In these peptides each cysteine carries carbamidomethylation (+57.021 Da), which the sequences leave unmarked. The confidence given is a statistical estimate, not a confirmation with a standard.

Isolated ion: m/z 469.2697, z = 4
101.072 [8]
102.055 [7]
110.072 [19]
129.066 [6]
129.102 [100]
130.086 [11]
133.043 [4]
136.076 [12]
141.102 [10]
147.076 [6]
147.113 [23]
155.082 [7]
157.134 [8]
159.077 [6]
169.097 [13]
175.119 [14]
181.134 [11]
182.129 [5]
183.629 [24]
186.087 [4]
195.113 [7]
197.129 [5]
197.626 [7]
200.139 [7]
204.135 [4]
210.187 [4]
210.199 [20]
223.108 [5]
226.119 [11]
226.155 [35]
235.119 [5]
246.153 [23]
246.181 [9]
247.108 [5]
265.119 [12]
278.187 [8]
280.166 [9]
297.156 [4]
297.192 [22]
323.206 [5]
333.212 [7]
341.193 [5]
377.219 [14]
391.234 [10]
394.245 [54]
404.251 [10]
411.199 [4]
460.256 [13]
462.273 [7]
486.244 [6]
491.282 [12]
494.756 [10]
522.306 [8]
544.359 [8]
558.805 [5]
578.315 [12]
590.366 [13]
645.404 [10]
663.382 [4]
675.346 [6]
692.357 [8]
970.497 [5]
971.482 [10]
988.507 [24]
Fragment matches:
129.10,y1-H2O
130.09,y1-NH3
147.11,y1
182.13,b2-H2O
197.63,b4^2
200.14,b2
226.12,internal PGA
246.15,b5^2
246.18,y2
280.17,b3-NH3
297.16,internal PGAA
297.19,b3
323.21,internal PKP
333.21,y3
377.22,b4-NH3
391.23,internal PPPV
394.25,b4
404.25,y4
411.20,internal PGAAN
462.27,internal PPPVA
486.24,y11-NH3^2
491.28,y5
494.76,y11^2
522.31,internal PKPGAA
558.81,y12^2
578.32,y6
590.37,b6
692.36,y7
970.50,y11-H2O
971.48,y11-NH3
988.51,y11
Sequence: KAPPPVAPKPGAANSSASVK
Confidence in the match: 99%
Could also be: n/a
Theoretical neutral mass: 1873.0421 Da
Error: +4.0 ppm
Bonds covered: 14 of 19
Observed mass: 1873.050 Da
Residues whose order the peaks leave open: K1-A2, A7-P8, P10-A13

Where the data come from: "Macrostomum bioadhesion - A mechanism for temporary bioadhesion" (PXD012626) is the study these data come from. Organism: Macrostomum lignano. Experimental condition: strain: DV1; material: tail tissue; extract: deglycosylated. The sample was digested using trypsin. Instrument: Q Exactive, HCD.